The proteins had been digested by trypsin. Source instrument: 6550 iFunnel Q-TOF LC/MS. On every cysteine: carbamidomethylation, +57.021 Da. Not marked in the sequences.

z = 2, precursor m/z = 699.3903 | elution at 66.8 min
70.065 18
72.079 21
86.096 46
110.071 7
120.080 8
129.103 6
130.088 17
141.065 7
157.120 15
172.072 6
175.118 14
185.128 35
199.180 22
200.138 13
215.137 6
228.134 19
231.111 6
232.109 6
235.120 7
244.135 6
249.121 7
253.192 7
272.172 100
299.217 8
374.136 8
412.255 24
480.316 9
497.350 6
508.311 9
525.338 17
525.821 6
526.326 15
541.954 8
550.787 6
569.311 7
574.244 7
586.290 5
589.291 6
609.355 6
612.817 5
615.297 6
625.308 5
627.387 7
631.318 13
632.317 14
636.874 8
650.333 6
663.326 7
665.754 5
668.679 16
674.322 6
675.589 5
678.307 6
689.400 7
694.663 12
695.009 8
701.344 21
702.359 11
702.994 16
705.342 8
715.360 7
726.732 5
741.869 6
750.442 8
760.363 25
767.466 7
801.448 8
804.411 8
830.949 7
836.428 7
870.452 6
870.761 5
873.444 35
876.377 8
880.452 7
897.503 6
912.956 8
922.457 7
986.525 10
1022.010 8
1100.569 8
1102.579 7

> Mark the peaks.
175.12 y1 +R; 272.17 y2 +P; 631.32 y5 +FPD; 760.36 y6 +E; 873.44 y7 +L; 986.53 y8 +I; 1100.57 y9 +N; 550.79 y9++; 185.13 b2 +AI; 412.26 b4 +LN; 525.34 b5 +I; 767.47 b7 +LE; 508.31 b5-NH3; 750.44 b7-NH3; 897.50 b8-NH3; 200.14 int. LN-CO; 228.13 int. LN; 70.07 imm P; 86.10 imm L/I; 120.08 imm F

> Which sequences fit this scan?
{"AILNILEFPDPR": 0.99}

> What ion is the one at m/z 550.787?
The peak at m/z 550.787 comes from y9++, that is, the last 9 residues (NILEFPDPR), charge 2+.

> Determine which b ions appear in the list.
b2, b4, b5 and b7.

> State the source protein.
Peptide deformylase (def, A0ABR6V6E3), residues 2 to 13.

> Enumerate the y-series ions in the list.
y1, y2, y5, y6, y7, y8 and y9.